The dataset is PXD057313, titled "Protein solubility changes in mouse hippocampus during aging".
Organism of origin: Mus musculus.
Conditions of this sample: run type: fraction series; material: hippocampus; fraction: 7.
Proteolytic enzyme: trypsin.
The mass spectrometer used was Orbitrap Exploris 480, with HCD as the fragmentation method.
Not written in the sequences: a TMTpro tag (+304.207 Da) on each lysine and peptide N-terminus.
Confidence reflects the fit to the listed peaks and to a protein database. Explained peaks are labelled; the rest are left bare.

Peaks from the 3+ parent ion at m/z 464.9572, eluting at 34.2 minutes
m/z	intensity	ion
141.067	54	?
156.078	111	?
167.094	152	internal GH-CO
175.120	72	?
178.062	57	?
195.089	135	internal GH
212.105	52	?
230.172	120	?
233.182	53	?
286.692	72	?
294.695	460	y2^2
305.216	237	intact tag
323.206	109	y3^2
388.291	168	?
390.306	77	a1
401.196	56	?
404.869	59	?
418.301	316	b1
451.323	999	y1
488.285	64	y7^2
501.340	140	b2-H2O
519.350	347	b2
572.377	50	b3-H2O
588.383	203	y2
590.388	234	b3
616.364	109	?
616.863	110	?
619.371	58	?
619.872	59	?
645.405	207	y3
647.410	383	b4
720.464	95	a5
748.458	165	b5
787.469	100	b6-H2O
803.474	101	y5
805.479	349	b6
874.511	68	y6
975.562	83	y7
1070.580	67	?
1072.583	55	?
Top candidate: LTAGTGHK - very high, 99%
Calculated mass: 1391.8382 Da
Precursor error: +8.3 ppm
Explained intensity: 79%
Backbone bonds with an ion: 7 of 7
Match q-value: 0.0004
Protein: Nuclear pore complex protein Nup160 (Nup160, Q9Z0W3)
Position in protein: 302-309
Stretches of unproven order: none